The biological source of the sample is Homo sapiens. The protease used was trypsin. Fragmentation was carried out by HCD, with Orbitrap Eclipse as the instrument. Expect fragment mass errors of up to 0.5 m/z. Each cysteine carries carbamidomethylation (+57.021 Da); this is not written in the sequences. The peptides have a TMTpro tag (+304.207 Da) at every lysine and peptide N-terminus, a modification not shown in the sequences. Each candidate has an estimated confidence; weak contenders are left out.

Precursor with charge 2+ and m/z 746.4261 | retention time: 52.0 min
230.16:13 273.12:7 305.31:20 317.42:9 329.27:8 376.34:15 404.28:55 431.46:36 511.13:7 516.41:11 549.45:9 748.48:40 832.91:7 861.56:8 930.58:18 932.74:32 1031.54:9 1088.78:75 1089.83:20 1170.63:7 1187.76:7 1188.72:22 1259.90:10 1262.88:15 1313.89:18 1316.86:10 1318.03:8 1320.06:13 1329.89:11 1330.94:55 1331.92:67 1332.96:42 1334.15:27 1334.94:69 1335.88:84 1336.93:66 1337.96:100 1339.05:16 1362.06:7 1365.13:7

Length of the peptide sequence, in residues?
It contains 13 residues.

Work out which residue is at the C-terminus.
That is arginine (R).

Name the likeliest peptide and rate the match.
VSAGEIAVTGAGR
Estimated probability: 99%

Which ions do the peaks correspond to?
376.34 = a1 | 404.28 = b1 | 748.48 = b5 | 861.56 = b6 | 930.58 = y10 | 932.74 = b7 | 1031.54 = b8 | 1088.78 = y12 | 1089.83 = y12 isotope